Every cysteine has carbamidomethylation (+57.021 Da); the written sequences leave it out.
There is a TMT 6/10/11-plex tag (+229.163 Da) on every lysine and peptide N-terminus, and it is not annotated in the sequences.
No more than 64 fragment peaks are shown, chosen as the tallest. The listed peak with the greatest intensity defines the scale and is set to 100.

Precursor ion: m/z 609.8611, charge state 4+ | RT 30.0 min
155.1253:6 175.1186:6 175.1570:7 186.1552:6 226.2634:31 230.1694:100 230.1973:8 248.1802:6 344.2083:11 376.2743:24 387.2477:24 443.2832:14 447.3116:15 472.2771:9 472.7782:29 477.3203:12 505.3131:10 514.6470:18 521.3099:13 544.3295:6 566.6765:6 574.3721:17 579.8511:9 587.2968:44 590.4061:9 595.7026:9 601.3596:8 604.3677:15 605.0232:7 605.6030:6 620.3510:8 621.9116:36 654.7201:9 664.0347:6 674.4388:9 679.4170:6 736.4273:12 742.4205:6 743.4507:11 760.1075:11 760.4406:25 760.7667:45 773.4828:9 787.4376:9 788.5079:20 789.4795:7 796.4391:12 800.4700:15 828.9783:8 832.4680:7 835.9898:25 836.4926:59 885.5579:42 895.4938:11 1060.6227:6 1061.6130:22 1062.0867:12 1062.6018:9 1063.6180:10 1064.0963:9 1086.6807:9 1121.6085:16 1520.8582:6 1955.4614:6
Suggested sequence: AKDQGKPEVGEYAK
Reliability: very high
Mods: only the fixed ones
Chemical formula: C98[13C]16H186N22[15N]4O31
Monoisotopic mass: 2435.4195 Da
Error: -1.7 ppm
Explained intensity: 25%
Bonds covered: 7 of 13
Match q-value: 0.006
Protein: Citron Rho-interacting kinase (CIT, O14578)
Position in protein: 613-626
Order taken from the database: A1-D3, Q4-K6, P7-E8, E11-Y12
Assigned peaks:
| m/z | ion |
|---|---|
| 230.1694 | tag ion |
| 376.2743 | y1 |
| 387.2477 | b3 2+ |
| 447.3116 | y2 |
| 514.6470 | b8 3+ |
| 566.6765 | b10 3+ |
| 605.6030 | parent-NH3 4+ |
| 664.0347 | b12 3+ |
| 773.4828 | b3 |
| 796.4391 | y5 |
| 832.4680 | y11 2+ |
| 895.4938 | y6 |
| 1121.6085 | y8 |

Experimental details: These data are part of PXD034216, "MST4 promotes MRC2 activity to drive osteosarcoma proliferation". Species: Homo sapiens. Cell pellets lysed in SDT buffer, FASP trypsin digestion, TMT 6-plex labelling, high-pH reverse-phase fractionation, nanoLC C18 separation, Orbitrap data-dependent top10 HCD acquisition in positive mode. Experimental condition: strain: SaOS-2; material: osteosarcoma cells; tmt mix: MST4 overexpression and empty vector control, three replicates each. The digestion used trypsin. Peptides were fragmented with HCD and the spectra were recorded on Orbitrap Fusion.